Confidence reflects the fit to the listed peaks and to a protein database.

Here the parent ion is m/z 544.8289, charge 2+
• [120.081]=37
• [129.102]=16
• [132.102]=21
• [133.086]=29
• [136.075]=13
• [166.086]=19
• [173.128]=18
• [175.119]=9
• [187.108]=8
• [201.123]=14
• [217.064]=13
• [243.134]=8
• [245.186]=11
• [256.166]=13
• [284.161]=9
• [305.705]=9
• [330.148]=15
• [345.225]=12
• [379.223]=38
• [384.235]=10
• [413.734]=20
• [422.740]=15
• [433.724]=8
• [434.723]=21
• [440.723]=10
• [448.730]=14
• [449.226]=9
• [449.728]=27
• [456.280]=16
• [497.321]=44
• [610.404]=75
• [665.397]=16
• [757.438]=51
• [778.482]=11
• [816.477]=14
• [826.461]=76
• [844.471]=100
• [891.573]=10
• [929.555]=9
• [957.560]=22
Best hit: RNIILM(+15.99)SLL, probability 99%
Elemental formula: C48H89N13O13S; Calculated monoisotopic mass: 1087.6424 Da; Backbone bonds with an ion: 6 of 8; From protein: Stearoyl-CoA desaturase (SCD, O00767); Observed mass: 1087.643 Da
Marked peaks: 844.47: b7 | 826.46: b7-18 | 610.40: b5 | 757.44: b6 | 497.32: b4 | 379.22: b6^2 | 957.56: b8 | 132.10: y1 | 413.73: b7-18^2 | 173.13: internal-SL-28 | 422.74: b7^2 | 201.12: internal-SL | 816.48: a7 | 245.19: y2 | 384.24: b3 | 305.71: b5^2 | 929.56: a8

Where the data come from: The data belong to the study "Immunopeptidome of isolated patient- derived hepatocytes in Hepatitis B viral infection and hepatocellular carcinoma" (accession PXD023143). The origin of the sample is Homo sapiens. The sample: extract: HLA-I bound peptides (immunoprecipitation). No protease was added before measurement. Instrument used: Orbitrap Fusion Lumos. Fragmentation used: HCD.